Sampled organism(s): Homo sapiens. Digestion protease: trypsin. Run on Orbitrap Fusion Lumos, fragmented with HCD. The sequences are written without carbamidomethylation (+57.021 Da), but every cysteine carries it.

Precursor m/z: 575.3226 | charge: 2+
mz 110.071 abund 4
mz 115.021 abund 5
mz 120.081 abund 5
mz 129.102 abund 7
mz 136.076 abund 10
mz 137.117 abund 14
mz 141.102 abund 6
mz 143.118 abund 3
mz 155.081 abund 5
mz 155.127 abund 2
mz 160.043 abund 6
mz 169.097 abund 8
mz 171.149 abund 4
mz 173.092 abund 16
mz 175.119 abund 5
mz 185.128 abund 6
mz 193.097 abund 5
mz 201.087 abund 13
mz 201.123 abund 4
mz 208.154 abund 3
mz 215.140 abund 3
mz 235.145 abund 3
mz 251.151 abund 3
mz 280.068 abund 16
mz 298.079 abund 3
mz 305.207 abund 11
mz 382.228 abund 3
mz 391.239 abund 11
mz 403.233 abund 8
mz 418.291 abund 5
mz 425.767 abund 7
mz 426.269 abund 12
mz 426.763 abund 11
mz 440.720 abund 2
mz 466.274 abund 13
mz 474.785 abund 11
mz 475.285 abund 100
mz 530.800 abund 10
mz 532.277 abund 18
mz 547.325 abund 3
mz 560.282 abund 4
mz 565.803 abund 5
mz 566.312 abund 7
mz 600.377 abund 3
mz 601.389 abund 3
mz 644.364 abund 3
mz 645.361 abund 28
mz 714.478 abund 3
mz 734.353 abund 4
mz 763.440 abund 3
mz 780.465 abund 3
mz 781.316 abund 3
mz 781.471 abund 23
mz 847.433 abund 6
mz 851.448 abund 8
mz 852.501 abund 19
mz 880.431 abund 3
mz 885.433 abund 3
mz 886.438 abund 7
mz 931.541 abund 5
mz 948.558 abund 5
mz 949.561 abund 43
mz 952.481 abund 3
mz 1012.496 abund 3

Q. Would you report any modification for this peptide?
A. Yes, list a heavy SILAC label on K5 and a heavy SILAC label on R10.

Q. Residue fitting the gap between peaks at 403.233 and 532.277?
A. Gap: 129.044 | Match: glutamate (E) | Residue mass: 129.043

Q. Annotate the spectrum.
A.
120.081: immonium F
141.102: internal-PA-CO
169.097: internal-PA
173.092: a2
185.128: y1
201.087: b2
208.154: internal-AK[+8.0142]
305.207: internal-PAK[+8.0142]
391.239: y6^2
403.233: y3
418.291: internal-PAK[+8.0142]I
466.274: y8-H2O^2
475.285: y8^2
530.800: y9-H2O^2
532.277: y4
645.361: y5
781.471: y6
852.501: y7
949.561: y8

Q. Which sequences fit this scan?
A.
1. AEPAK[+8.0142]IEAFR[+10.0083] - 99%

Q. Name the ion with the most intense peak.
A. For m/z 475.285, the assignment is y8^2: the last 8 residues (PAKIEAFR), charge 2+.